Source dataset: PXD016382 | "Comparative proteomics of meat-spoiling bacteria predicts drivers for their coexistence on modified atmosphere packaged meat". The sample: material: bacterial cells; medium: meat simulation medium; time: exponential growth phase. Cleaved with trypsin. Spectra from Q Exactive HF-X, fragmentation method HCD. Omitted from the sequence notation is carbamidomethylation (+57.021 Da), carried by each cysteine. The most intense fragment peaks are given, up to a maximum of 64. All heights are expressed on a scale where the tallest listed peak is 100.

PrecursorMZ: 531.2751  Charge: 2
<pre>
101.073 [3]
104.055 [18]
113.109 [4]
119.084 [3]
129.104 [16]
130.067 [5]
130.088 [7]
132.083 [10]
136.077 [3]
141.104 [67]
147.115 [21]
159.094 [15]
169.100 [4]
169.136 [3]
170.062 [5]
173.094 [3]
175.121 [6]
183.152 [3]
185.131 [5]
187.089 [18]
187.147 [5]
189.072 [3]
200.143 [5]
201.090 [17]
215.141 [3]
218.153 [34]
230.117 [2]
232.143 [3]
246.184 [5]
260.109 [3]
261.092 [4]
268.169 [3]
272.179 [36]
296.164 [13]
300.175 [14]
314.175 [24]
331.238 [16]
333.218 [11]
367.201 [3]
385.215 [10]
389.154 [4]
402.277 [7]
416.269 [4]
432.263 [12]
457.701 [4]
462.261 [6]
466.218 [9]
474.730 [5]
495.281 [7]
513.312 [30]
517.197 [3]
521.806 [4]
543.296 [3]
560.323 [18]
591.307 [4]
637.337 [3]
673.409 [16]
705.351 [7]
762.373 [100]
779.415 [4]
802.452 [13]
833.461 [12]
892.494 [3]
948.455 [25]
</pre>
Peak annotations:
- 762.37: y7
- 272.18: a2
- 948.46: y8
- 147.12: y1
- 129.10: y1-H2O
- 159.09: imm W
- 300.18: b2
- 333.22: y3
- 466.22: y8-NH3++
- 130.09: y1-NH3
- 705.35: y6
- 462.26: y4
- 246.18: y2
- 474.73: y8++
- 591.31: y5
Proposed peptide: LWGNEESVK (prob. 99%)
Formula: C47H72N12O16; Calculated monoisotopic mass: 1060.5189 Da; Intensity explained: 38%; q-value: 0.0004; Species: Carnobacterium maltaromaticum; Precursor neutral mass: 1060.536 Da